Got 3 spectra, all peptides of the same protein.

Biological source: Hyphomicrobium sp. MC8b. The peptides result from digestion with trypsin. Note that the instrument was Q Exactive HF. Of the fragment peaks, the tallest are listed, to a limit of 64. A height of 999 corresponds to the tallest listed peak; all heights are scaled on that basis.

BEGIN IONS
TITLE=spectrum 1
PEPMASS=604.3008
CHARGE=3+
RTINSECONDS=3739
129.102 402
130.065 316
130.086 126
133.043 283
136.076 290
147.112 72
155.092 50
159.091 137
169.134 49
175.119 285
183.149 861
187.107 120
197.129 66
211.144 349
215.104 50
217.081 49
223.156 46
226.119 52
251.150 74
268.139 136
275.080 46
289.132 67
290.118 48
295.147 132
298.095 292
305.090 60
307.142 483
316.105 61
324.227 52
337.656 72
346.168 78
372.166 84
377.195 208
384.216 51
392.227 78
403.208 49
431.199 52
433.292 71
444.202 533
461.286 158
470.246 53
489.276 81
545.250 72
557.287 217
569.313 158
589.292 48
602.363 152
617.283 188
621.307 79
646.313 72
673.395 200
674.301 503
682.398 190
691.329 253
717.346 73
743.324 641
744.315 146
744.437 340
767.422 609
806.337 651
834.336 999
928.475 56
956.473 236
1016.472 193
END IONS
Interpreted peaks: y(1) (147.112), y(2) (307.142), y(3) (444.202), y(4) (557.287), y(6) (767.422), y(6)(2+) (384.216), y(8)(2+) (489.276), b(2) (268.139), b(3) (431.199), b(4) (617.283), b(5) (674.301), b(5)(2+) (337.656), b(6) (834.336), y(1)-18 (129.102), y(1)-17 (130.086), y(2)-18 (289.132), y(2)-17 (290.118), y(10)-17(2+) (589.292), a(3) (403.208), a(5) (646.313), a(6) (806.337), int. IPI (324.227), int. PIIH (461.286), Imm-C(cam) (133.043), Imm-Y (136.076), Imm-W (159.091)
Sequence: [Gln->pyro-Glu]-QRYWGC[Carbamidomethyl]PIPIIHC[Carbamidomethyl]K (prob. 99%)

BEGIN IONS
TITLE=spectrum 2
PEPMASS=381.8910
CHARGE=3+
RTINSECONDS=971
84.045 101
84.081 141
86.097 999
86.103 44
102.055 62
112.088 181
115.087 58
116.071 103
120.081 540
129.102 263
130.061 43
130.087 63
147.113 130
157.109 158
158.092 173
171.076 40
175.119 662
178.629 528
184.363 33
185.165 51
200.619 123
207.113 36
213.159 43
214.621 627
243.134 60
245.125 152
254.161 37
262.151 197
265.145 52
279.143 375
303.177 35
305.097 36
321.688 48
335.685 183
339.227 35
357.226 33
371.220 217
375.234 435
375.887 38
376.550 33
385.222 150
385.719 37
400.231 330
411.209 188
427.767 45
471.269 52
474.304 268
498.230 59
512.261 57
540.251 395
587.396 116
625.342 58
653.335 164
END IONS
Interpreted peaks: y(1) (175.119), y(2) (262.151), y(3) (375.234), y(4) (474.304), b(2)(2+) (157.109), b(3)(2+) (214.621), b(4)(2+) (279.143), b(5)(2+) (335.685), b(6)(2+) (385.222), y(1)-17 (158.092), y(2)-17 (245.125), y(3)-18 (357.226), b(3)-17 (411.209), b(4)-17 (540.251), b(5)-17 (653.335), prec-18(3+) (375.887), int. LV-28 (185.165), int. LV (213.159), int. EL (243.134), Imm-E-18 (84.045), Imm-L/I (86.097), Imm-E (102.055), Imm-R-17 (112.088)
Sequence: RRDELVISR (prob. 99%)

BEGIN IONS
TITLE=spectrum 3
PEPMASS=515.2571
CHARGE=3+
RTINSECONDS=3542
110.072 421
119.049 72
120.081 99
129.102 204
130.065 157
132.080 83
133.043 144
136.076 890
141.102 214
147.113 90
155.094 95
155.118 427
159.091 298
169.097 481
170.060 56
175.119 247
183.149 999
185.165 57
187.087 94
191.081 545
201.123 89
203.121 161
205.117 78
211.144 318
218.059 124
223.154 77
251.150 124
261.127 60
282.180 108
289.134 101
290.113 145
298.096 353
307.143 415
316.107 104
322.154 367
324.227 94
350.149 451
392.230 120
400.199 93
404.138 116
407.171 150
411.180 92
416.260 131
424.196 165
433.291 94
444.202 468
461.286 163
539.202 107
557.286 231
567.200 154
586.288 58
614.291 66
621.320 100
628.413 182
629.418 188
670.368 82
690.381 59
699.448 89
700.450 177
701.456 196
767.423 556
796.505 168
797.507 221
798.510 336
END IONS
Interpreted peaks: y(1) (147.113), y(2) (307.143), y(3) (444.202), y(4) (557.286), y(5) (670.368), y(6) (767.423), b(2) (350.149), b(3) (407.171), b(4) (567.200), y(1)-18 (129.102), y(2)-18 (289.134), y(2)-17 (290.113), a(2) (322.154), int. IPI (324.227), int. WGC[Carbamidomethyl] (404.138), int. IHC[Carbamidomethyl] (411.180), int. PIIH (461.286), int. PIIHC[Carbamidomethyl] (621.320), Imm-H (110.072), Imm-C(cam) (133.043), Imm-Y (136.076), Imm-W (159.091)
Sequence: YWGC[Carbamidomethyl]PIPIIHC[Carbamidomethyl]K (prob. 99%)

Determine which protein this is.
Leucine--tRNA ligase (leuS, A0A1I7NSD5, Hyphomicrobium facile).

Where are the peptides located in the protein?
QRYWGCPIPIIHCK (439-452), YWGCPIPIIHCK (441-452), RRDELVISR (825-833).

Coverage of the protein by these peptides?
Together they cover 23 out of 874 residues (3%).